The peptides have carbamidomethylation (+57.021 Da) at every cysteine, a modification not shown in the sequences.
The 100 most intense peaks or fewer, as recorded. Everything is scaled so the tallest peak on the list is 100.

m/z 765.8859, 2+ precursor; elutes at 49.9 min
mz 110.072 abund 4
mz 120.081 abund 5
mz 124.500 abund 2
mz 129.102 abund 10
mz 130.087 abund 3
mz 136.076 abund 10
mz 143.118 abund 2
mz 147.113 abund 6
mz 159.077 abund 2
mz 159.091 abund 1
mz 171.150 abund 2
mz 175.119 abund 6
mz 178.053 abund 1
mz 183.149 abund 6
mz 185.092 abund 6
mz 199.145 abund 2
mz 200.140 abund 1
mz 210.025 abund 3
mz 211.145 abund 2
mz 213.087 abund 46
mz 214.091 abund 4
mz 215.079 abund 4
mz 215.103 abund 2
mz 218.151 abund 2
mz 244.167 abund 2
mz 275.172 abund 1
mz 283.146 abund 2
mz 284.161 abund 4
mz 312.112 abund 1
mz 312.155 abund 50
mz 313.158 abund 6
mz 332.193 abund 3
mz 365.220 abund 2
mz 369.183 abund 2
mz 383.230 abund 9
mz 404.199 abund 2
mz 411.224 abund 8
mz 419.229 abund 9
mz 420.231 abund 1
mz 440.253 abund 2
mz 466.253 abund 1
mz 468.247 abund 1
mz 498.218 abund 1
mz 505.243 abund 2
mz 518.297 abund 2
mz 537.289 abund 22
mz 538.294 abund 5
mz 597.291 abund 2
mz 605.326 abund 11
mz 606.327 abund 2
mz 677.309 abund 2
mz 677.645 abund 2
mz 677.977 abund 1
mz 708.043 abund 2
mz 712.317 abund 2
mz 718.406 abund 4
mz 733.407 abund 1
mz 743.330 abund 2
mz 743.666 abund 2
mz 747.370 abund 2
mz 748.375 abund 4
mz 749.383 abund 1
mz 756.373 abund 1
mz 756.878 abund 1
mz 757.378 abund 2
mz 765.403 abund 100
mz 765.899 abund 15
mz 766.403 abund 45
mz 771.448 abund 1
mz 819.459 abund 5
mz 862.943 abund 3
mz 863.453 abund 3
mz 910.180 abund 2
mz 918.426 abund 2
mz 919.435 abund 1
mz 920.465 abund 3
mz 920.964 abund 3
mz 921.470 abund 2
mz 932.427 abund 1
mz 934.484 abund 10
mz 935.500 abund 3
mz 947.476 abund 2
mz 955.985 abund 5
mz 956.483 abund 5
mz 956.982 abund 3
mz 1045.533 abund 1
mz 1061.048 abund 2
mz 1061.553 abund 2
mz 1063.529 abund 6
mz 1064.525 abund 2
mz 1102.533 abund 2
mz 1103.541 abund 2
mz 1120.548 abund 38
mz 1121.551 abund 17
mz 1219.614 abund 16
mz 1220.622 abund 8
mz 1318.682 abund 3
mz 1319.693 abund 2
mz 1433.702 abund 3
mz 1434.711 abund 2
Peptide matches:
  PDVVGEDTISVSGGAK - secure
Modified residues: none
Precursor error: -0.0 ppm
Bond coverage: 15 of 15
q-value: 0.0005
From protein: Manganese stabilising protein (PsbO, D8LG03)
Observed mass: 1529.757 Da
Peptide ends: one end was not made by the enzyme
What each peak is:
- 129.10: y1-H2O
- 130.09: y1-NH3
- 147.11: y1
- 171.15: internal VV-CO
- 185.09: a2
- 199.15: internal VV
- 200.14: y2-H2O
- 213.09: b2
- 214.09: b2 M+1
- 215.10: internal DV
- 218.15: y2
- 275.17: y3
- 284.16: a3
- 312.16: b3
- 313.16: b3 M+1
- 332.19: y4
- 383.23: a4
- 411.22: b4
- 419.23: y5
- 420.23: y5 M+1
- 440.25: a5
- 468.25: b5
- 518.30: y6
- 597.29: b6
- 605.33: y7
- 606.33: y7 M+1
- 712.32: b7
- 718.41: y8
- 756.88: parent-H2O++
- 757.38: parent-NH3++
- 819.46: y9
- 934.48: y10
- 1063.53: y11
- 1064.53: y11 M+1
- 1102.53: y12-H2O
- 1103.54: y12-H2O M+1
- 1120.55: y12
- 1121.55: y12 M+1
- 1219.61: y13
- 1220.62: y13 M+1
- 1318.68: y14
- 1319.69: y14 M+1
- 1433.70: y15
- 1434.71: y15 M+1

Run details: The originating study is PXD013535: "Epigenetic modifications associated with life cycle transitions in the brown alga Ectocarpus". Sample: Ectocarpus siliculosus. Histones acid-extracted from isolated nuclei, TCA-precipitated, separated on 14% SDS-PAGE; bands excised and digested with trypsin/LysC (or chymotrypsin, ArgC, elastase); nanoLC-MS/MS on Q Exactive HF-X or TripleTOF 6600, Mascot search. Recorded for this sample: strain: Ec32; material: histones from isolated nuclei; extract: acid-extracted histones, SDS-PAGE gel band, protease digest. Proteins were subjected to digestion with trypsin. How were the spectra acquired? On Q Exactive HF-X, using HCD.